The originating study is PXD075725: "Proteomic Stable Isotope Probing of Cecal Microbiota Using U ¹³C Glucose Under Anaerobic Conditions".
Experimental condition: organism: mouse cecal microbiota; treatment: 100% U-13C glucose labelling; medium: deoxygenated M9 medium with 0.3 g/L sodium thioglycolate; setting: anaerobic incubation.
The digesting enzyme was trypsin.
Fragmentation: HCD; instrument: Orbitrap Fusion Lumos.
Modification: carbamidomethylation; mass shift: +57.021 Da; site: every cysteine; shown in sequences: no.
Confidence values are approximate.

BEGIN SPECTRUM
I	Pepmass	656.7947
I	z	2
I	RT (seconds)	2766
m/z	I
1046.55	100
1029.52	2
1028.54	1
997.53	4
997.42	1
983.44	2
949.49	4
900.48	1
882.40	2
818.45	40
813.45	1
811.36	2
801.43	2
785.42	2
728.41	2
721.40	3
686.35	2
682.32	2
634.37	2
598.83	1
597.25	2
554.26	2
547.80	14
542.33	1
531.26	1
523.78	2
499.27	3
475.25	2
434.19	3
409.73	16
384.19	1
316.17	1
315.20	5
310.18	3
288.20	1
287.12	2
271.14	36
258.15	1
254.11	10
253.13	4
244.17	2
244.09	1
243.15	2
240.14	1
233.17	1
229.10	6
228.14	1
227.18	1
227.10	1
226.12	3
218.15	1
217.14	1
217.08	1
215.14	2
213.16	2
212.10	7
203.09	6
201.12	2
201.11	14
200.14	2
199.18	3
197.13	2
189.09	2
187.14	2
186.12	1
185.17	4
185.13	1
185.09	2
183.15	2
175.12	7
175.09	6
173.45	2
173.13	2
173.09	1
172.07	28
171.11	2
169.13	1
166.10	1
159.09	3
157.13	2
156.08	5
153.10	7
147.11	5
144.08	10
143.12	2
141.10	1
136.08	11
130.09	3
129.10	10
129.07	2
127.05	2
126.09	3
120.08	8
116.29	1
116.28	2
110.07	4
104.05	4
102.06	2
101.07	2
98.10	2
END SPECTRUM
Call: MALTNNAYFMH
Estimated confidence: 0.75
Other contenders: another sequence or form [0.25]
Observed mass: 1311.575 Da
Identified fragments: 156.08 = y1 +H | 287.12 = y2 +M | 434.19 = y3 +F | 597.25 = y4 +Y | 997.42 = y8 | 203.09 = b2 +MA | 316.17 = b3 +L | 531.26 = b5 +TN | 175.09 = a2 | 104.05 = imm M | 110.07 = imm H | 120.08 = imm F | 136.08 = imm Y